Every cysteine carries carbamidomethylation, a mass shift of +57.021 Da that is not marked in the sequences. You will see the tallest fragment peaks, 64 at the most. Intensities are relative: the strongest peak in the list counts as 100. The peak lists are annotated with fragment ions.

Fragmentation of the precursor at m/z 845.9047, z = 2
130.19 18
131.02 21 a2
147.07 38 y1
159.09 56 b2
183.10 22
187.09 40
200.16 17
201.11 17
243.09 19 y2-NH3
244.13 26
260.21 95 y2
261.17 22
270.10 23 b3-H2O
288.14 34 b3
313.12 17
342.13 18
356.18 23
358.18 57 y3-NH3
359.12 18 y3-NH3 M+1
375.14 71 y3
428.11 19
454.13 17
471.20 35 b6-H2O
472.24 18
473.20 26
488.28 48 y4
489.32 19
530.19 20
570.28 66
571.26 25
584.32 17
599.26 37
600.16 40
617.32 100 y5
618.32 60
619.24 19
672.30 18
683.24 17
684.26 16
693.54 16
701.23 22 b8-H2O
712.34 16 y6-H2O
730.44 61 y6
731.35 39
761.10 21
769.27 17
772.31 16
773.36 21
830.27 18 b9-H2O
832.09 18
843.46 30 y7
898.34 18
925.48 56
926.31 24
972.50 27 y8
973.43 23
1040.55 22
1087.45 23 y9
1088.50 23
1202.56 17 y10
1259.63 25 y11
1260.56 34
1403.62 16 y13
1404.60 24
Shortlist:
#1 TGEGSGDDELIEIDLK	0.99
Calculated monoisotopic mass: 1689.7945 Da | Mass error: +0.2 ppm | Intensity explained: 46% | Bond coverage: 13 of 15 | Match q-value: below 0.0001 | Organism: Trichodesmium erythraeum | Measured neutral mass: 1689.795 Da | Stretches of unproven order: T1-G2, G4-S5

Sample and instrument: Sample organism: Trichodesmium erythraeum IMS101. Experimental condition: strain: IMS101. Protein cleavage by trypsin. Data acquired on Orbitrap Fusion. Fragments were measured at unit resolution, so match them within 0.5 m/z.